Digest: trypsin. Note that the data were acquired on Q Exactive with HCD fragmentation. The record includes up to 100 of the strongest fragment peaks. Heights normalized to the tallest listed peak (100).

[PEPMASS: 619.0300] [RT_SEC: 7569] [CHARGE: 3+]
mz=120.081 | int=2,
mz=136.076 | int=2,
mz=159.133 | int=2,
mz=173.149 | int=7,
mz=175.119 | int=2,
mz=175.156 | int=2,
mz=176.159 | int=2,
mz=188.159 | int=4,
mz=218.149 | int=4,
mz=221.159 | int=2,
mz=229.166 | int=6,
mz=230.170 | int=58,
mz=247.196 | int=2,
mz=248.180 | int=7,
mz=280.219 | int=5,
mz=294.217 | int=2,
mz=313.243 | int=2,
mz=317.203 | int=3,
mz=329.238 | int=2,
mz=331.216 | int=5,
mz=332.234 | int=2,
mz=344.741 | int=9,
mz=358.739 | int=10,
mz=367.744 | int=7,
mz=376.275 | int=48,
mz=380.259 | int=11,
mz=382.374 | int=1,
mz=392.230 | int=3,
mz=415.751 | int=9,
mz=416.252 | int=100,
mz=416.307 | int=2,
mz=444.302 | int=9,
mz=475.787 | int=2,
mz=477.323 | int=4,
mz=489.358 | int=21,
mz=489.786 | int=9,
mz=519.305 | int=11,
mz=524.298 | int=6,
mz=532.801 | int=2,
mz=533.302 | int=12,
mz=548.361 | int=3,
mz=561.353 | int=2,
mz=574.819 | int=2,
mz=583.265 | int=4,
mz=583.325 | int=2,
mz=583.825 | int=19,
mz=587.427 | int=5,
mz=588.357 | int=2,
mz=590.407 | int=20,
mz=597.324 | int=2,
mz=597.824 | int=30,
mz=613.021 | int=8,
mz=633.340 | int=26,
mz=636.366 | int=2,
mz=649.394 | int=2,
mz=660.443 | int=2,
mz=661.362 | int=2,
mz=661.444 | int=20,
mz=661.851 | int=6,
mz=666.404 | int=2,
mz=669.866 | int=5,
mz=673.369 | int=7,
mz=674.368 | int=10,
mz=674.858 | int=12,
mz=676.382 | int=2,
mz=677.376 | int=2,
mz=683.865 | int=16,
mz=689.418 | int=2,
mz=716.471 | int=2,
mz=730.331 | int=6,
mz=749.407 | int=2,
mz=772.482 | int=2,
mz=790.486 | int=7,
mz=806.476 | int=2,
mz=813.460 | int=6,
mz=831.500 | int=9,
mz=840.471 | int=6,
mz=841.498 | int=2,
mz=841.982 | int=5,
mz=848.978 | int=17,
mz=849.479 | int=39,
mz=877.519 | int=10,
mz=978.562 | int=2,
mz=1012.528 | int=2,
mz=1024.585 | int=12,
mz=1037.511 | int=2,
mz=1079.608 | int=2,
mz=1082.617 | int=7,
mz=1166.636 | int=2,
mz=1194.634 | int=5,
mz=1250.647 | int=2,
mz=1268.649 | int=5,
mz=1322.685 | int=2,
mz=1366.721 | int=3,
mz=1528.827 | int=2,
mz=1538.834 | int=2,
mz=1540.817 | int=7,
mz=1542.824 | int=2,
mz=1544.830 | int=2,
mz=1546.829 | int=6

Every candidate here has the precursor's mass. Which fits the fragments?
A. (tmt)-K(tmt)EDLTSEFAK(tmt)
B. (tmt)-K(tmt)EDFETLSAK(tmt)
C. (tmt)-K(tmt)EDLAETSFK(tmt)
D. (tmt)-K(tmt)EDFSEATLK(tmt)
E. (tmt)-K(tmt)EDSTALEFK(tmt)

Candidate D: (tmt)-K(tmt)EDFSEATLK(tmt). The matched b and y ions number 9 for A, 13 for B, 10 for C, 22 for D and 9 for E.

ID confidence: 99%
Assignments:
| m/z | ion |
|---|---|
| 376.275 | y1 +K(tmt) |
| 489.358 | y2 +L |
| 590.407 | y3 +T |
| 661.444 | y4 +A |
| 790.486 | y5 +E |
| 877.519 | y6 +S |
| 1024.585 | y7 +F |
| 1268.649 | y9 +ED |
| 587.427 | b1 +(tmt)-K(tmt) |
| 294.217 | b1++ |
| 716.471 | b2 +E |
| 358.739 | b2++ |
| 831.500 | b3 +D |
| 416.252 | b3++ |
| 978.562 | b4 +F |
| 489.786 | b4++ |
| 533.302 | b5++ +S |
| 1194.634 | b6 +E |
| 597.824 | b6++ |
| 633.340 | b7++ +A |
| 1366.721 | b8 +T |
| 683.865 | b8++ |
| 772.482 | y5-H2O |
| 1250.647 | y9-H2O |
| 524.298 | b5-H2O++ |
| 674.858 | b8-H2O++ |
| 1166.636 | a6 |
| 613.021 | precursor-H2O+++ |
| 120.081 | imm. F |
| 230.170 | intact tag |